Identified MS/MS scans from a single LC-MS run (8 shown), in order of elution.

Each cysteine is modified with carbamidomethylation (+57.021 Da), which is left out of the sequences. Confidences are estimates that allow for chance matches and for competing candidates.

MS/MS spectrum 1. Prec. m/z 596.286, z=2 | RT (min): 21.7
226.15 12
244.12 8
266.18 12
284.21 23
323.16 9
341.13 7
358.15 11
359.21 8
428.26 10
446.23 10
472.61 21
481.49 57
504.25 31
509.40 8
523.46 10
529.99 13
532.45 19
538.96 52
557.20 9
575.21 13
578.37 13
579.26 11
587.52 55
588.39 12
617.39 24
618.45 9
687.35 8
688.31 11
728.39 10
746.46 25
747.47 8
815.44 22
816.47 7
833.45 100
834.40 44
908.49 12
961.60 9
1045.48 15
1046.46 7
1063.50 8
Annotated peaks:
833.45,y7
481.49,y8^2
587.52,parent-H2O^2
538.96,y9^2
834.40,y7 13C
504.25,y4
746.46,y6
617.39,y5
284.21,y2
815.44,y7-H2O
1045.48,b9
529.99,y9-H2O^2
575.21,b5
266.18,y2-H2O
908.49,b8
688.31,b6
446.23,b4
523.46,b9^2
728.39,y6-H2O or b7-NH3
428.26,b4-H2O
557.20,b5-H2O
618.45,y5 13C
961.60,y8
747.47,y6 13C
359.21,b3
341.13,b3-H2O
1046.46,b9 13C
Shortlist:
1. DDKSEIGYHK (99%)
PTMs: none

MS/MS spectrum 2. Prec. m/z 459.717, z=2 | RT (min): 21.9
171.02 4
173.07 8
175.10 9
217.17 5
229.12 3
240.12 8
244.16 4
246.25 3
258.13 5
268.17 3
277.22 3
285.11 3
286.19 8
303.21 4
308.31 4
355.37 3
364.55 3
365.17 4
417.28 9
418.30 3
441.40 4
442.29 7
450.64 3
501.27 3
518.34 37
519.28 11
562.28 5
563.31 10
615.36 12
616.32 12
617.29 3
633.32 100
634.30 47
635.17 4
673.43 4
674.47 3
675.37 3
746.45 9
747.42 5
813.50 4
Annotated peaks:
633.32,y5
634.30,y5 13C
518.34,y4
615.36,y5-H2O
519.28,y4 13C
746.45,y6
417.28,y3
175.10,y1
286.19,b3
173.07,b2
258.13,a3
747.42,y6 13C
303.21,y2
268.17,b3-H2O
501.27,y4-NH3
418.30,y3 13C
Shortlist:
1. DGLDTNQR (99%)
PTMs: none

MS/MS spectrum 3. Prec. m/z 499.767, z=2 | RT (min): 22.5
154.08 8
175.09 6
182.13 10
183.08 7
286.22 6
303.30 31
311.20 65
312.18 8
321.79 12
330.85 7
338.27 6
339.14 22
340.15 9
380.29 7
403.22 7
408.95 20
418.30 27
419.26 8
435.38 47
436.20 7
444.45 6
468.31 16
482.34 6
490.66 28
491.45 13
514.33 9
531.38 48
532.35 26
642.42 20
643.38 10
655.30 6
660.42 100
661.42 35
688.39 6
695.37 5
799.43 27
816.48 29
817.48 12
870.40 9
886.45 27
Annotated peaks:
660.42,y5
311.20,a4
531.38,y4
435.38,y8-H2O^2
661.42,y5 13C
303.30,y2
816.48,y7
490.66,parent-H2O^2
418.30,y3
799.43,y7-NH3
339.14,b4
408.95,y7^2
642.42,y5-H2O
468.31,b5
817.48,y7 13C
321.79,y5-H2O^2
514.33,y4-NH3
419.26,y3 13C
183.08,b2
330.85,y5^2
380.29,y6^2
286.22,y2-NH3
444.45,y8^2
Shortlist:
1. (pyro)-QAGVEIDRK (99%)
PTMs: cyclisation to pyroglutamate on the N-terminus

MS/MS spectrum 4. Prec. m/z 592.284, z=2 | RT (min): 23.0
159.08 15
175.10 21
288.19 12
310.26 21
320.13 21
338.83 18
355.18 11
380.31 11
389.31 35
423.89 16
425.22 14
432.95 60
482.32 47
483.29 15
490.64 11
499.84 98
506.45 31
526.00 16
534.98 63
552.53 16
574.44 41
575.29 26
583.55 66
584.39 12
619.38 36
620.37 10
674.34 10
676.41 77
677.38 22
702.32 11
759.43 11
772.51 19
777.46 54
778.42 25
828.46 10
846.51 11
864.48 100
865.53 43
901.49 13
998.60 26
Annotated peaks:
864.48,y8
676.41,y6
583.55,parent-H2O^2
534.98,y10^2
432.95,y8^2
777.46,y7
482.32,y4
865.53,y8 13C
619.38,y5
389.31,y7^2
506.45,y9^2
778.42,y7 13C
677.38,y6 13C
320.13,b3
310.26,y5^2
175.10,y1
338.83,y6^2
526.00,y10-H2O^2
423.89,y8-H2O^2
483.29,y4 13C
425.22,y3
288.19,y2
702.32,b7
759.43,b8 or y7-H2O
846.51,y8-H2O
380.31,b8^2 or y7-H2O^2
620.37,y5 13C
674.34,a7
Shortlist:
1. DGFSTGHGHLR (99%)
PTMs: none

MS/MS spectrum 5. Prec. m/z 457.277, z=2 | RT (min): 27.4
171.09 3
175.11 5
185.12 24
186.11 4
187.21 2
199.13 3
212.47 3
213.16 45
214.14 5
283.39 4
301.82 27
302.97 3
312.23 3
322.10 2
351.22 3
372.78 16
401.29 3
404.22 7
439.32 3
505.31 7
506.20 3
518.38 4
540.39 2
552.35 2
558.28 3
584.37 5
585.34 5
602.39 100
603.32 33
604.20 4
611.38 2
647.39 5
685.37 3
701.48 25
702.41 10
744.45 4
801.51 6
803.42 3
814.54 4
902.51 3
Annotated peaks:
602.39,y6
213.16,b2
603.32,y6 13C
301.82,y6^2
701.48,y7
185.12,a2
702.41,y7 13C
505.31,y5
404.22,y4
175.11,y1
585.34,y6-NH3
584.37,y6-H2O
814.54,y8
351.22,y7^2
506.20,y5 13C
312.23,b3
611.38,b6
Shortlist:
1. VLVPTTGAR (99%)
PTMs: none

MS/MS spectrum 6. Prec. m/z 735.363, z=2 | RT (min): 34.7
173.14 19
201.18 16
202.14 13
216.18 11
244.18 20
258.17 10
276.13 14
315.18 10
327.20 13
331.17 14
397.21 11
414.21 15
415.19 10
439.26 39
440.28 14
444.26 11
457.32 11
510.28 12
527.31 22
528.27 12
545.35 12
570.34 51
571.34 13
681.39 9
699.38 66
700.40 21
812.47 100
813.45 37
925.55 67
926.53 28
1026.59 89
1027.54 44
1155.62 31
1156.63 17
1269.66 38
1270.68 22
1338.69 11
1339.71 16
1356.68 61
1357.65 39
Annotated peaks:
812.47,y6
1026.59,y8
925.55,y7
699.38,y5
1356.68,y11
570.34,y4
1027.54,y8 13C
1357.65,y11 13C
439.26,y3
1269.66,y10
813.45,y6 13C
1155.62,y9
926.53,y7 13C
527.31,b5-H2O
1270.68,y10 13C
700.40,y5 13C
173.14,a2
1156.63,y9 13C
1339.71,y11-NH3
201.18,b2
276.13,y2
440.28,y3 13C
571.34,y4 13C
545.35,b5
1338.69,y11-H2O
444.26,b4
315.18,b3
258.17,y2-H2O
681.39,y5-H2O
Shortlist:
1. ISNETIIEMYEK (99%)
PTMs: none

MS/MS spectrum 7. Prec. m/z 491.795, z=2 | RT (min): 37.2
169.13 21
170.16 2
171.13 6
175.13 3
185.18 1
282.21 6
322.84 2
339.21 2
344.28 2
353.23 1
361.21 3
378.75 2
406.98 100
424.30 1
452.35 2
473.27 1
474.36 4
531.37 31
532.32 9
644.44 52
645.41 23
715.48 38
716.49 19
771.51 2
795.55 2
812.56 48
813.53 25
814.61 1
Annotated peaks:
406.98,y7^2
644.44,y5
812.56,y7
715.48,y6
531.37,y4
813.53,y7 13C
645.41,y5 13C
716.49,y6 13C
532.32,y4 13C
171.13,b2
474.36,y3
361.21,y2
175.13,y1
339.21,b4
452.35,b5
Shortlist:
1. AVPALGLWR (99%)
PTMs: none

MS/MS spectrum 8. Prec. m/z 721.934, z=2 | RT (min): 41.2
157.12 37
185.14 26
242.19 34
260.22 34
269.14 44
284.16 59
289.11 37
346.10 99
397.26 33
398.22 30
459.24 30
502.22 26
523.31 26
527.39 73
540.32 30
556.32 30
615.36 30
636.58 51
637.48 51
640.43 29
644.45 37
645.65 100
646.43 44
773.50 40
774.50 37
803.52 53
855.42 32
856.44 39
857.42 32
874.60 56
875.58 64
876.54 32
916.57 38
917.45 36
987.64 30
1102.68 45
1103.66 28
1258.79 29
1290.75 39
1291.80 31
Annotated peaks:
527.39,y5
803.52,y7
1102.68,y10
916.57,y8 or b9
157.12,a2
242.19,b3
987.64,y9
1258.79,y12
640.43,y6 or b7
1103.66,y10 13C
185.14,b2
Shortlist:
1. AIGVDALYLPIAVK (99%)
PTMs: none

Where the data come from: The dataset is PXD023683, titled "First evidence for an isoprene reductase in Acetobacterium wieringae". Sample conditions: organism: enrichment culture (Acetobacterium wieringae and Comamonas sp.); material: cells; medium: H2/bicarbonate minimal medium; treatment: isoprene; time: 10 days. The enzyme used for digestion was trypsin. The instrument in this experiment was Orbitrap Fusion Lumos; ions were fragmented by HCD. Fragment masses are of low resolution, good to about 0.5 m/z.